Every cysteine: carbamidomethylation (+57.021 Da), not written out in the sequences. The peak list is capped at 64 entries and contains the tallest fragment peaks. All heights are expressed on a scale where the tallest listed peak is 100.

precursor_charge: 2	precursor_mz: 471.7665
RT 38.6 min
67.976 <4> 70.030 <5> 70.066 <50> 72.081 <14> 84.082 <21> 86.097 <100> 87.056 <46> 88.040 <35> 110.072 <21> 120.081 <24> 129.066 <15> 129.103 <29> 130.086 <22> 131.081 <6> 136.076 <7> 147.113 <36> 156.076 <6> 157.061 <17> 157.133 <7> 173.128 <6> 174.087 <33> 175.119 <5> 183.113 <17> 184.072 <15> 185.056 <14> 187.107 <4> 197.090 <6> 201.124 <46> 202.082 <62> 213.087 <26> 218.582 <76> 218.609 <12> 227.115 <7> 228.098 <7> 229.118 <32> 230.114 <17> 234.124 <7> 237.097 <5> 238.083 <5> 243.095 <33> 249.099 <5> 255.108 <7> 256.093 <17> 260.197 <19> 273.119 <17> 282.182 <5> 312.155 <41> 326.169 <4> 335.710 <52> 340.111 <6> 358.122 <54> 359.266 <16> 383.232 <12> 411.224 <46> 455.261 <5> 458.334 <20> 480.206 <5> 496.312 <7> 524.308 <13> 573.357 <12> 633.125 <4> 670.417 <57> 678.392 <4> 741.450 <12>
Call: NSAPDVVIK
Confidence: 0.99
Could also be: nothing close
Molecular formula: C41H71N11O14
Bonds covered: 7 of 8
Taxon: Drosophila melanogaster
Neutral mass: 941.518 Da
Residues whose order the peaks leave open: N1-S2
Fragment annotation: 86.097 immonium L/I, 202.082 b2, 670.417 y6, 335.710 y6(2+), 70.066 immonium P, 87.056 a1, 411.224 PDVV internal, 312.155 PDV internal, 147.113 y1, 88.040 immonium D, 174.087 a2, 129.103 y1-H2O, 213.087 PD internal, 130.086 y1-NH3, 84.082 immonium K-NH3, 458.334 y4, 260.197 y2, 273.119 b3, 256.093 b3-NH3, 359.266 y3, 184.072 b2-H2O, 72.081 immonium V, 185.056 b2-NH3, 524.308 PDVVI internal, 741.450 y7, 573.357 y5, 255.108 b3-H2O

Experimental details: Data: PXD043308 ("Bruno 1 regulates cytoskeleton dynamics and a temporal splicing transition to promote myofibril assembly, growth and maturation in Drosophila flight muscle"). Sampled organism(s): Drosophila melanogaster. The enzyme used for digestion was trypsin. Fragmentation was carried out by HCD, with Q Exactive HF as the instrument.